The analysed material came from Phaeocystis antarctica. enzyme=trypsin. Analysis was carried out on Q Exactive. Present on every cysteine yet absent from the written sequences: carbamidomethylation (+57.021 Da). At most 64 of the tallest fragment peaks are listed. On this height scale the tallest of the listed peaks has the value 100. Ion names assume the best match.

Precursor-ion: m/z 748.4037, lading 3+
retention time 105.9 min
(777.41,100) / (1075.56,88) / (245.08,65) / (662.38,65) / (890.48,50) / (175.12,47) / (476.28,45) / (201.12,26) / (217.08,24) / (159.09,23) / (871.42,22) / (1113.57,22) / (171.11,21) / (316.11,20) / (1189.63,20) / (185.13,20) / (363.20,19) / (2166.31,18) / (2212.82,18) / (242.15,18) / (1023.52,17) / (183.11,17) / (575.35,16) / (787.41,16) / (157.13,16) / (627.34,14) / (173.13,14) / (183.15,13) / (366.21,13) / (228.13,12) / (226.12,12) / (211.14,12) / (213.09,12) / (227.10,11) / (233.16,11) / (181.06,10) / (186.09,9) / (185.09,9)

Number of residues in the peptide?
Its length is 21 residues.

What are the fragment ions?
777.41 y7; 1075.56 y10; 245.08 b2; 662.38 y6; 890.48 y8; 175.12 y1; 476.28 y4; 201.12 IS internal; 217.08 a2; 871.42 b8; 171.11 LG internal; 316.11 b3; 185.13 LA internal; 363.20 y3; 242.15 LQ internal; 183.11 IS-H2O internal; 575.35 y5; 157.13 LA-CO internal; 173.13 IS-CO internal; 186.09 GQ internal

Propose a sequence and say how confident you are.
DEAADKLQLALGQLDSVISTR - confident, 99%